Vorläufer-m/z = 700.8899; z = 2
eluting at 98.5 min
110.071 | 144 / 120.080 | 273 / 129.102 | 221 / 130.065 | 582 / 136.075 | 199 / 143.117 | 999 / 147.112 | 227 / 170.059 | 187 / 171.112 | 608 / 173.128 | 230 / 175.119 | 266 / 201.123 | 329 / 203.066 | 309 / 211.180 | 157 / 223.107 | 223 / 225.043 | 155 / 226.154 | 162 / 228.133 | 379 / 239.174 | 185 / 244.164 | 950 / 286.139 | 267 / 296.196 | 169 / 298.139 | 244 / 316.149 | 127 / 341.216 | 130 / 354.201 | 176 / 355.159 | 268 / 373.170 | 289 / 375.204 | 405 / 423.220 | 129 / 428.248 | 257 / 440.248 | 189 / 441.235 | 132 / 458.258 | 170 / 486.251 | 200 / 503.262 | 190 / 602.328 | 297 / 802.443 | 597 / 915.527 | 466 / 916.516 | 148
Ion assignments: y1 = 147.112, y2 = 244.164, y3 = 375.204, y4 = 503.262, y5 = 602.328, y7 = 802.443, y8 = 915.527, b2 = 171.112, b3 = 286.139, b4 = 373.170, b5 = 486.251, y1-H2O = 129.102, y2-H2O = 226.154, b4-H2O = 355.159, a2 = 143.117, a5 = 458.258, internal-SL-CO = 173.128, internal-SL = 201.123, internal-DS = 203.066, internal-VQ = 228.133, internal-LDS-H2O = 298.139, internal-LDS = 316.149, internal-IVQ = 341.216, internal-SIVQ = 428.248
Call: GLDSLLSIVQMPK
Match confidence: 99%
Runners-up: none in contention
Modified residues: none
Monoisotopic mass: 1399.7745 Da
Precursor error: -6.6 ppm
Matched intensity: 72%
Backbone bonds with an ion: 10 of 12
From protein: N5-carboxyaminoimidazole ribonucleotide mutase (purE, A0A0K2GI72)
Neutral mass: 1399.765 Da
Order not fixed by the main ion series: G1-L2, S7-I8

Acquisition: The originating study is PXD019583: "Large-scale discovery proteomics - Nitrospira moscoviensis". Organism of origin: Nitrospira moscoviensis. The sample: run type: fraction series; strain: M-1; genome: NZ_CP011801.1; material: cells; medium: NOB mineral salts medium with nitrite; setting: membrane bioreactor, steady state; extract: soluble protein fraction, high pH reversed-phase fractionated; fraction: high pH fraction 8. Proteolytic enzyme: trypsin. Instrument | Q Exactive.